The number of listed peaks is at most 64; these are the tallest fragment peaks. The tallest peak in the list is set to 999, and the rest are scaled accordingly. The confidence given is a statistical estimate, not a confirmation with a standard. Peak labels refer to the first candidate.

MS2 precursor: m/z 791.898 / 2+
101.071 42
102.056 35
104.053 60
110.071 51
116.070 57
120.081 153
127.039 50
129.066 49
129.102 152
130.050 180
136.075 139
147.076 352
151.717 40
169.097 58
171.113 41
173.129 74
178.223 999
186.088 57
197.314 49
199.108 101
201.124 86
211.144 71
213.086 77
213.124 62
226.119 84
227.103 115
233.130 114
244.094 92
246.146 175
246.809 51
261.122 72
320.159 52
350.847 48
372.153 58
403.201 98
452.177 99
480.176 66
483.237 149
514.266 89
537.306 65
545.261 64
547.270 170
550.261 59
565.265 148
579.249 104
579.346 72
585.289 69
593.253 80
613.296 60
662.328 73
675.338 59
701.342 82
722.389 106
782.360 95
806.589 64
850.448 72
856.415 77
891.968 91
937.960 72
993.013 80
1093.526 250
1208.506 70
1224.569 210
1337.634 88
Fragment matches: [(101.071, "immonium Q"), (104.053, "immonium M"), (129.066, "y1-H2O"), (130.050, "y1-NH3"), (147.076, "y1"), (171.113, "a2"), (199.108, "b2"), (246.146, "y2"), (372.153, "internal QQD"), (537.306, "b5"), (722.389, "b7"), (850.448, "b8"), (1093.526, "b10"), (1224.569, "b11"), (1337.634, "b12")]
Likeliest peptide: TPLPQGQQDQMLVQ
Confidence: almost certain
Molecular formula: C67H111N19O23S; Share of listed intensity explained: 27%; Bonds covered: 8 of 13; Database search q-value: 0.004; From protein: Seed storage protein (HORDB3a, O22461); Taxon: Hordeum vulgare; Neutral mass: 1581.781 Da; Order not fixed by the main ion series: T1-P2, L3-Q5, G6-Q7, D9-Q10

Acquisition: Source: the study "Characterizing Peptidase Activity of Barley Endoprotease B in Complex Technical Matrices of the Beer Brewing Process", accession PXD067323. Species listed for the study: Hordeum vulgare subsp. vulgare and Komagataella phaffii. Barley, malt, wort and beer extracts buffer-exchanged (10 kDa), incubated with r-HvEPB or water (42 °C, 24 h), heat-inactivated; <10 kDa peptidome permeate collected, dried; LC-MS/MS on Orbitrap Fusion Lumos. No protease was added before measurement. Instrument used: Orbitrap Fusion Lumos. Fragmentation used: HCD.